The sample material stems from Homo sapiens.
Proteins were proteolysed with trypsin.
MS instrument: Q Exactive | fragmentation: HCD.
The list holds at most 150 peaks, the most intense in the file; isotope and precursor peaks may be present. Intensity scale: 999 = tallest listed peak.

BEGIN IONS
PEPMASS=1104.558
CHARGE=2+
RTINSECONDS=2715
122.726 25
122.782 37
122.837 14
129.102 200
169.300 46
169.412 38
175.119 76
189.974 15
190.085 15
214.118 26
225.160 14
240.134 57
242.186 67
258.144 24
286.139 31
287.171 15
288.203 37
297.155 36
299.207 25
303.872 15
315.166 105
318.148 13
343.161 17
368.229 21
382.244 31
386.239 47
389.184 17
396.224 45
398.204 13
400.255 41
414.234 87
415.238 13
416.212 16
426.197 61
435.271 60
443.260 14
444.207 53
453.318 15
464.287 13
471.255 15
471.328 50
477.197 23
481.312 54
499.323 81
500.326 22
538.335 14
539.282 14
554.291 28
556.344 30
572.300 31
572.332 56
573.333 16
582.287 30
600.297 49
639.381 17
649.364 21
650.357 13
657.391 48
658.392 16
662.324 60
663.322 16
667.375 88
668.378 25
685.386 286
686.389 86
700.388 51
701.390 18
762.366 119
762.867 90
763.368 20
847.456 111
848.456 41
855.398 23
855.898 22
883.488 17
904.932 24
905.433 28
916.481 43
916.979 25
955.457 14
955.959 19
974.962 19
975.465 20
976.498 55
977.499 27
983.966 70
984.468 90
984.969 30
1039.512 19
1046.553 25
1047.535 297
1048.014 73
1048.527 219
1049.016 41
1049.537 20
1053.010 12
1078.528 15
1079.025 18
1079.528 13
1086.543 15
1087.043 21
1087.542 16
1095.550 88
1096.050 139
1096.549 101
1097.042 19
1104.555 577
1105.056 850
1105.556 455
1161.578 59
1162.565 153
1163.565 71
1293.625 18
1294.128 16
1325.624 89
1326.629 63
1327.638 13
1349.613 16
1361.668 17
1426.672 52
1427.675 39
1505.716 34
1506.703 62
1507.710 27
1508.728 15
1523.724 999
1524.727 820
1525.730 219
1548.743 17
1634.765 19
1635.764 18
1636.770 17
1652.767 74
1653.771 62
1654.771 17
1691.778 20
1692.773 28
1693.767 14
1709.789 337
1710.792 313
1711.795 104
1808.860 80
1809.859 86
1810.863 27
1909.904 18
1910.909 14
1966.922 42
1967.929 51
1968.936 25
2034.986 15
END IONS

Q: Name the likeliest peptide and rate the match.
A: LKGTVGEPTYDAEFQHFLR
Certainty: 99%
Alternative assignments: none

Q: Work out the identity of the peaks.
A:
y1 175.119
b2-17 225.160
int. GTV-18 240.134
b2 242.186
int. GTV 258.144
int. VGE 286.139
int. KGT 287.171
y2 288.203
b3 299.207
int. GTVG 315.166
b4-18 382.244
int. KGTV 386.239
b4 400.255
y3 435.271
a5 471.328
int. PTYD 477.197
b5-18 481.312
b5 499.323
b5 isotope 500.326
b6-18 538.335
b6 556.344
y4 572.332
y4 isotope 573.333
a7 657.391
a7 isotope 658.392
b7-18 667.375
b7-18 isotope 668.378
b7 685.386
b7 isotope 686.389
y5 700.388
y5 isotope 701.390
y12^2+ 762.366
y12^2+ isotope 762.867
y12^2+ 2nd isotope 763.368
y6 847.456
y6 isotope 848.456
y14^2+ 855.398
y14^2+ isotope 855.898
b9 883.488
y15^2+ 904.932
y15^2+ isotope 905.433
y16^2+ 955.457
y16^2+ isotope 955.959
y17-18^2+ 974.962
y17-18^2+ isotope 975.465
y7 976.498
y7 isotope 977.499
y17^2+ 983.966
y17^2+ isotope 984.468
y17^2+ 2nd isotope 984.969
b10 1046.553
y8 1047.535
y18^2+ 1048.014
parent-18^2+ 1095.550
parent-17^2+ 1096.050
parent-17^2+ isotope 1096.549
parent-17^2+ 2nd isotope 1097.042
parent^2+ 1104.555
parent^2+ isotope 1105.056
parent^2+ 2nd isotope 1105.556
b11 1161.578
y9 1162.565
y9 isotope 1163.565
y10 1325.624
y10 isotope 1326.629
y10 2nd isotope 1327.638
b13 1361.668
y11 1426.672
y11 isotope 1427.675
y12-18 1505.716
y12-17 1506.703
y12-17 isotope 1507.710
y12 1523.724
y12 isotope 1524.727
y12 2nd isotope 1525.730
y13-18 1634.765
y13-18 isotope 1635.764
y13-18 2nd isotope 1636.770
y13 1652.767
y13 isotope 1653.771
y13 2nd isotope 1654.771
y14-18 1691.778
y14-17 1692.773
y14-17 isotope 1693.767
y14 1709.789
y14 isotope 1710.792
y14 2nd isotope 1711.795
y15 1808.860
y15 isotope 1809.859
y15 2nd isotope 1810.863
y16 1909.904
y16 isotope 1910.909
y17 1966.922
y17 isotope 1967.929
y17 2nd isotope 1968.936

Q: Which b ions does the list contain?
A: b2, b3, b4, b5, b6, b7, b9, b10, b11 and b13.

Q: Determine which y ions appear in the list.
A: y1, y2, y3, y4, y5, y6, y7, y8, y9, y10, y11, y12, y13, y14, y15, y16, y17 and y18.